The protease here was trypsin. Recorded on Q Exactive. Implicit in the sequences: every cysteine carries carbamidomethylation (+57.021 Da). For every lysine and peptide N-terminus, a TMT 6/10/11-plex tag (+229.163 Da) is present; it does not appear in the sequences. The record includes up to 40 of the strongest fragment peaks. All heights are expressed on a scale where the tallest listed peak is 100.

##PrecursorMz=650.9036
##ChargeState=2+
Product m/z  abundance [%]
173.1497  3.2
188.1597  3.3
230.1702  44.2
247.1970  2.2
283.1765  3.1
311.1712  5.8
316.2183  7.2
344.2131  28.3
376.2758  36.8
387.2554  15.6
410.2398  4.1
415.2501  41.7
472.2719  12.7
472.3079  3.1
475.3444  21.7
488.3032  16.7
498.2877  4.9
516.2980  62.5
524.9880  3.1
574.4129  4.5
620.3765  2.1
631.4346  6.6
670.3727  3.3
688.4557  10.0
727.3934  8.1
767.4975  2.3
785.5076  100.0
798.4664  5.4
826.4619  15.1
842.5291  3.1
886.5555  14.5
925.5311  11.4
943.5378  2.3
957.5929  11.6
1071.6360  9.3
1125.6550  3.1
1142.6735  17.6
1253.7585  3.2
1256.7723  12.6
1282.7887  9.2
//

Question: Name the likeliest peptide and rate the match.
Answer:
1) NATPGGVVK (0.99)

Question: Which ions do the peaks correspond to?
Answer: 376.2758 y1 | 475.3444 y2 | 574.4129 y3 | 631.4346 y4 | 316.2183 y4^2 | 688.4557 y5 | 785.5076 y6 | 886.5555 y7 | 957.5929 y8 | 344.2131 b1 | 415.2501 b2 | 516.2980 b3 | 670.3727 b5 | 727.3934 b6 | 826.4619 b7 | 925.5311 b8 | 498.2877 b3-H2O | 387.2554 a2 | 488.3032 a3 | 798.4664 a7 | 311.1712 int. PGGV | 410.2398 int. PGGVV | 230.1702 whole tag

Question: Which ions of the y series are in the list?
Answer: y1, y2, y3, y4, y5, y6, y7 and y8.

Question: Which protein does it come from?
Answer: Large ribosomal subunit protein uL14 (rplN, Q99S31), residues 45 to 53.